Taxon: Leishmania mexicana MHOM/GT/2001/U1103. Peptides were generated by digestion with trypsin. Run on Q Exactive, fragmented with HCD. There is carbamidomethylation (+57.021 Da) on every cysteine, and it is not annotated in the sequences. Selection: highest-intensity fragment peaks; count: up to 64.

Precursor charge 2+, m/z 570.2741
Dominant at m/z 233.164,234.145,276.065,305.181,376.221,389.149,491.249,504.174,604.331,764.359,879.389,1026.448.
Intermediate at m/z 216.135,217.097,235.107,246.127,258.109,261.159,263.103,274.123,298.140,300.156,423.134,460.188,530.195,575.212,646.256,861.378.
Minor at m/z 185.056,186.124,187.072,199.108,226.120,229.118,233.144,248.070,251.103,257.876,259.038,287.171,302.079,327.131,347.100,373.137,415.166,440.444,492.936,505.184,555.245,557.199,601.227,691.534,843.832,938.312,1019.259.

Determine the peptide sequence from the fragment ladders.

In neutral form, the 2+ precursor at m/z 570.2741 has a mass of 1138.534 Da.

y series, read from the C-terminus, beginning at water plus a proton (19.018):
y2 234.145: +215.127 = a gap (could be K + S, in either order)
y3 305.181: +71.036 = A
y4 376.221: +71.040 = A
y5 491.249: +115.028 = D
y6 604.331: +113.082 = L/I
y7 764.359: +160.028 = C(+57.02)
y8 879.389: +115.030 = D
y9 1026.448: +147.059 = F
Whole peptide (MH+) minus the last y ion: 113.09 = L/I

That gives LFDCLDAA<gap 215.127>; these steps do not settle the rest. I and L are not distinguished.

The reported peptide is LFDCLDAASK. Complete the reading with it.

SK weighs 215.127, for the gap of 215.127.
The whole peptide comes to 1138.533 Da, against 1138.534 measured.

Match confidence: very strong, 99%
Marked peaks: 234.145 y2, 305.181 y3, 376.221 y4, 491.249 y5, 246.127 y5++, 604.331 y6, 764.359 y7, 879.389 y8, 1026.448 y9, 261.159 b2, 216.135 y2-H2O, 287.171 y3-H2O, 861.378 y8-H2O, 233.164 a2, 187.072 int(DA), 229.118 int(LD), 235.107 int(FD-CO), 248.070 int(DC-CO), 258.109 int(DAA), 263.103 int(FD), 274.123 int(CL), 276.065 int(DC), 300.156 int(LDA), 389.149 int(DCL), 423.134 int(FDC), 460.188 int(CLDA), 504.174 int(DCLD)